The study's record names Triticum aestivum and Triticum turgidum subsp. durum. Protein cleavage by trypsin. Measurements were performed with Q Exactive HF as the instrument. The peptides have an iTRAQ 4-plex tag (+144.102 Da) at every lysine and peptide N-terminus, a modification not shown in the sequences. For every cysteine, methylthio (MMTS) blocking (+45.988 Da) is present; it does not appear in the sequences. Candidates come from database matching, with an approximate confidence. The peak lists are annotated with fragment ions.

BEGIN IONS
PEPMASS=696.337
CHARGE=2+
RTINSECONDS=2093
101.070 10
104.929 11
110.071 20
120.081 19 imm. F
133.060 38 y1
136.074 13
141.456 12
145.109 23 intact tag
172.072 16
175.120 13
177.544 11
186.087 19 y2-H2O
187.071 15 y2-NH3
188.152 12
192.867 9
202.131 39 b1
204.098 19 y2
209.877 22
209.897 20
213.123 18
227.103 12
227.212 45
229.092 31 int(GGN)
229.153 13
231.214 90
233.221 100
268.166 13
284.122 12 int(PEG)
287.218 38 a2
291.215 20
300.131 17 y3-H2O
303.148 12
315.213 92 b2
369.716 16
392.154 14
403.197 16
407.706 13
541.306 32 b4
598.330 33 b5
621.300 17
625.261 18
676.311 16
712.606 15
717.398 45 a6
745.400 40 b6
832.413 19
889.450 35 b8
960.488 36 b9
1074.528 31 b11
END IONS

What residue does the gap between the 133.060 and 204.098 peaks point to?
A residue mass of 71.037, that of alanine (A), matches the observed gap of 71.038.

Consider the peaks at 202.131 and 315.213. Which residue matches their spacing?
The spacing of 113.082 matches leucine or isoleucine (L/I), whose residue mass is 113.084.

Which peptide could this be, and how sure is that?
GLPEGFSGAGGNAN [firm]

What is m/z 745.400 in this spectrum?
Peak at m/z 745.400, assigned b6: the first 6 residues (GLPEGF), charge 1+.

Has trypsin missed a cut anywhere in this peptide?
Missed cleavages: none.